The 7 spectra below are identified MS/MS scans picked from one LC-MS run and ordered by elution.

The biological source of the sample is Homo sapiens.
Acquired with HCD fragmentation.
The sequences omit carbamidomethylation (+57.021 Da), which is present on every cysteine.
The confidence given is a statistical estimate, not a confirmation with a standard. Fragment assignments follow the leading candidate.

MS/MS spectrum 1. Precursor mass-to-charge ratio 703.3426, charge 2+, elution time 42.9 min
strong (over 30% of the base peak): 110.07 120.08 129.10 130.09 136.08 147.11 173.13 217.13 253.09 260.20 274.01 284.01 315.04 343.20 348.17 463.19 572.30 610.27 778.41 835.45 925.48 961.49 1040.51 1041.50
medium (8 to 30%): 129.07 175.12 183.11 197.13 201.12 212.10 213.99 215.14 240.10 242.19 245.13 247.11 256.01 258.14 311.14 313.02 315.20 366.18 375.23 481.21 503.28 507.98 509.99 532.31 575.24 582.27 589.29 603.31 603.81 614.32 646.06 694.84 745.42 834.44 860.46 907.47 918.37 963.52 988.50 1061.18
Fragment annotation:
110.07,immonium H
120.08,immonium F
129.10,y1-H2O
130.09,y1-NH3
147.11,y1
201.12,a2
242.19,y2-H2O
253.09,int(HD)
260.20,y2
348.17,b3-H2O
366.18,b3
375.23,y3
463.19,b4-H2O
481.21,b4
503.28,y4
589.29,y9^2+
610.27,b5-H2O
614.32,y5-NH3
694.84,prec-NH3^2+
778.41,y6
907.47,y7-H2O
925.48,y7
1040.51,y8
Candidates:
- Q(+0.98)VHDFFQQDLK [near certain, 99%]
Molecular formula: C64H92N16O20
Explained intensity: 52%

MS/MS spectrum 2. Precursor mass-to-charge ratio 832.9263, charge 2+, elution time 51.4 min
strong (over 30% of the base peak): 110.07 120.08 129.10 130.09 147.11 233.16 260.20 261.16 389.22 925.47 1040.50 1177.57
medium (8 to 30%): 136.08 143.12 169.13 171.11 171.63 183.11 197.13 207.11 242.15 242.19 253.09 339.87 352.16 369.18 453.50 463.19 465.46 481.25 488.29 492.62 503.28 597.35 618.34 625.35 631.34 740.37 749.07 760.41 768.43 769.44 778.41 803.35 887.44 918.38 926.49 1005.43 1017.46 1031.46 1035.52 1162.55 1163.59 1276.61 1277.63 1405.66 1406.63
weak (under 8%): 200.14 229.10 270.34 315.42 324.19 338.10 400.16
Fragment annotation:
110.07,immonium H
120.08,immonium F
129.10,y1-H2O
130.09,y1-NH3
147.11,y1
233.16,a2
242.15,int(LQ)
242.19,y2-H2O
253.09,int(HD)
260.20,y2
261.16,b2
352.16,int(VHD)
389.22,b3
400.16,int(HDF)
488.29,b4
503.28,y4
597.35,a5
625.35,b5
631.34,y5
740.37,b6
778.41,y6
887.44,b7
925.47,y7
1040.50,y8
1177.57,y9
1405.66,b11
Candidates:
- FLQVHDFFQQDLK [near certain, 99%]
Molecular formula: C79H113N19O21
Explained intensity: 71%

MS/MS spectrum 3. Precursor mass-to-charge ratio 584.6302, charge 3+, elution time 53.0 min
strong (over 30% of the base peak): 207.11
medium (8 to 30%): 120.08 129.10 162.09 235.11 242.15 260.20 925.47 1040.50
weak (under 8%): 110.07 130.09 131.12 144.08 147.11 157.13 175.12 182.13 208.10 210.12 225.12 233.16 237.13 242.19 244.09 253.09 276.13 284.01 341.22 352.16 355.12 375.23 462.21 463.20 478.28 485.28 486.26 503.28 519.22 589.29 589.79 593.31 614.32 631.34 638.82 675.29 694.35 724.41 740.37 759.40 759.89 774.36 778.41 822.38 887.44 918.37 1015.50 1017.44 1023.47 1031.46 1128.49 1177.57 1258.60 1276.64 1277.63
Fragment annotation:
110.07,immonium H
120.08,immonium F
129.10,y1-H2O
130.09,y1-NH3
147.11,y1
207.11,a2
235.11,b2
237.13,int(VH)
242.15,int(LQ)
242.19,y2-H2O
244.09,int(QD)
253.09,int(HD)
260.20,y2
276.13,int(FQ)
341.22,int(LQV)
352.16,int(VHD)
375.23,y3
478.28,int(LQVH)
485.28,y4-H2O
486.26,y4-NH3
503.28,y4
519.22,int(FQQD)
589.29,y9^2+
589.79,y9^2+ isotope
614.32,y5-NH3
631.34,y5
638.82,y10^2+
759.40,y12^2+
759.89,y12^2+ isotope
778.41,y6
925.47,y7
1023.47,y8-NH3
1040.50,y8
1177.57,y9
1276.64,y10
1277.63,y10 isotope
Candidates:
- SFLQVHDFFQQDLK [near certain, 99%]
Molecular formula: C82H118N20O23
Explained intensity: 79%

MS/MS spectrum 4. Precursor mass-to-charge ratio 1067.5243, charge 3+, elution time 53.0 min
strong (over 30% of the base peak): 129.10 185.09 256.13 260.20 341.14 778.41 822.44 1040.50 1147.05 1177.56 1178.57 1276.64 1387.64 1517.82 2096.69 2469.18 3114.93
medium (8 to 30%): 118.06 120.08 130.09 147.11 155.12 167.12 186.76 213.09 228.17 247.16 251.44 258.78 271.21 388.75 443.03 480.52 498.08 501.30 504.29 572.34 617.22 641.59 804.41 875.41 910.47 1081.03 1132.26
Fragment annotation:
120.08,immonium F
129.10,y1-H2O
130.09,y1-NH3
147.11,y1
185.09,int(SP)
213.09,int(PD)
228.17,b2
260.20,y2
341.14,int(PDQ)
501.30,b5
572.34,b6
778.41,y6
822.44,b8
1040.50,y8
1081.03,b20^2+
1177.56,y9
1178.57,y9 isotope
1276.64,y10
1387.64,y11-NH3
Candidates:
- KVTTAASYSPDQEASFLQVHDFFQQDLK [very likely, 90%]
Molecular formula: C144H214N36O47
Explained intensity: 59%

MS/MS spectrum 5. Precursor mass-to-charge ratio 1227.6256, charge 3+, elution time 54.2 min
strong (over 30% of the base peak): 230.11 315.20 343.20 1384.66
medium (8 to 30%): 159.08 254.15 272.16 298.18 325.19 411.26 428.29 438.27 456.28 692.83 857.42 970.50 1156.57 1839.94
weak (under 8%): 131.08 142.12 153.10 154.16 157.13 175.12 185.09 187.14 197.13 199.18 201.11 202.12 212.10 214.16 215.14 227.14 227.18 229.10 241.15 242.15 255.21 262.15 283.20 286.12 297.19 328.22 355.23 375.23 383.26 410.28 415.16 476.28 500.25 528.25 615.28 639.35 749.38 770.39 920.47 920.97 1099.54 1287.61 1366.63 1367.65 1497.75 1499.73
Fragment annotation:
175.12,y1
212.10,int(TGA-H2O)
230.11,int(TGA)
242.15,int(GAI)
254.15,int(ITG-H2O)
262.15,y2
272.16,int(ITG)
286.12,int(PMG)
343.20,int(ITGA)
375.23,y3
415.16,int(PMGE)
476.28,y4
528.25,int(PMGEL)
615.28,int(PMGELS)
639.35,y5
692.83,y12^2+
749.38,y13^2+
770.39,y6
857.42,y7
920.47,y17^2+
920.97,y17^2+ isotope
970.50,y8
1099.54,y9
1156.57,y10
1287.61,y11
1384.66,y12
1497.75,y13
1839.94,y17
Candidates:
- (+42.01)-RSTEASPSRDVSPMGLKITGAIPMGELSMYTLSR [very likely, 90%]
Molecular formula: C156H262N44O52S3
Explained intensity: 64%

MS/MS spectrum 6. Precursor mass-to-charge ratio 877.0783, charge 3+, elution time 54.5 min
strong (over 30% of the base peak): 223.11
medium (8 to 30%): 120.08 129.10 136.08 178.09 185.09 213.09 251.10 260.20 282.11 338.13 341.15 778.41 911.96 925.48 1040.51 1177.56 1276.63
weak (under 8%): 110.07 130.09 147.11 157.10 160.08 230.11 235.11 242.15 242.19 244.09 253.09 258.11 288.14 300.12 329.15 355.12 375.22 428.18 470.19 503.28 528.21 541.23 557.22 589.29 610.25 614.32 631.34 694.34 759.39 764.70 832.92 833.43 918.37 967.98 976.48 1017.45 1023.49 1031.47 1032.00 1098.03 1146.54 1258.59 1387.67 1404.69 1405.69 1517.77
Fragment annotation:
110.07,immonium H
120.08,immonium F
129.10,y1-H2O
130.09,y1-NH3
136.08,immonium Y
147.11,y1
157.10,int(SP-CO)
185.09,int(SP)
213.09,int(PD)
223.11,a2
230.11,int(QE-CO)
235.11,int(SF)
242.15,int(LQ)
242.19,y2-H2O
244.09,int(DQ)
251.10,b2
253.09,int(HD)
258.11,int(QE)
260.20,y2
282.11,int(SPD-H2O)
300.12,int(SPD)
329.15,int(QEA)
338.13,b3
341.15,int(PDQ)
375.22,y3
428.18,int(SPDQ)
470.19,int(PDQE)
503.28,y4
541.23,int(PDQEA)
589.29,y9^2+
614.32,y5-NH3
631.34,y5
694.34,y11-NH3^2+
759.39,y12^2+
764.70,y19^3+
778.41,y6
832.92,y13^2+
833.43,y13^2+ isotope
911.96,y15^2+
925.48,y7
976.48,y16^2+
1032.00,y17-NH3^2+
1040.51,y8
1098.03,y18^2+
1146.54,y19^2+
1177.56,y9
1276.63,y10
1387.67,y11-NH3
1404.69,y11
1405.69,y11 isotope
1517.77,y12
Candidates:
- SYSPDQEASFLQVHDFFQQDLK [near certain, 99%]
Molecular formula: C119H169N29O39
Explained intensity: 89%

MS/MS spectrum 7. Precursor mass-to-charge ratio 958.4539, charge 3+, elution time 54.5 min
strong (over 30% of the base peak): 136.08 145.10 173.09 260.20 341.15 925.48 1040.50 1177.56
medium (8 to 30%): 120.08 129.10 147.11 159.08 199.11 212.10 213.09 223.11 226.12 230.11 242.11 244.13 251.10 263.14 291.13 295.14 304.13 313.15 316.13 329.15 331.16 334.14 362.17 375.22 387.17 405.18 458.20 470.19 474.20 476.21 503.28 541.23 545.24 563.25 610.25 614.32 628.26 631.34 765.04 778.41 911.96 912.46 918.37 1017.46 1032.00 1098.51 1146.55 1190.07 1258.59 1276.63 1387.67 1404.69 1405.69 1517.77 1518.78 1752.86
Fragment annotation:
120.08,immonium F
129.10,y1-H2O
136.08,immonium Y
145.10,a2
147.11,y1
159.08,int(AS)
173.09,b2
212.10,int(AAS-H2O)
213.09,int(PD)
223.11,int(SY-CO)
226.12,b3-H2O
230.11,int(AAS)
244.13,b3
251.10,int(SY)
260.20,y2
313.15,b4-H2O
329.15,int(QEA)
331.16,b4
341.15,int(PDQ)
375.22,y3
470.19,int(PDQE)
476.21,b5-H2O
503.28,y4
541.23,int(PDQEA)
563.25,b6-H2O
614.32,y5-NH3
628.26,int(PDQEAS)
631.34,y5
778.41,y6
911.96,y15^2+
925.48,y7
1032.00,y17-NH3^2+
1040.50,y8
1146.55,y19^2+
1177.56,y9
1190.07,y20^2+
1276.63,y10
1387.67,y11-NH3
1404.69,y11
1405.69,y11 isotope
1517.77,y12
1518.78,y12 isotope
Candidates:
- TAASYSPDQEASFLQVHDFFQQDLK as its M+1 isotope [very likely, 90%]
Molecular formula: C129H186N32O43
Explained intensity: 77%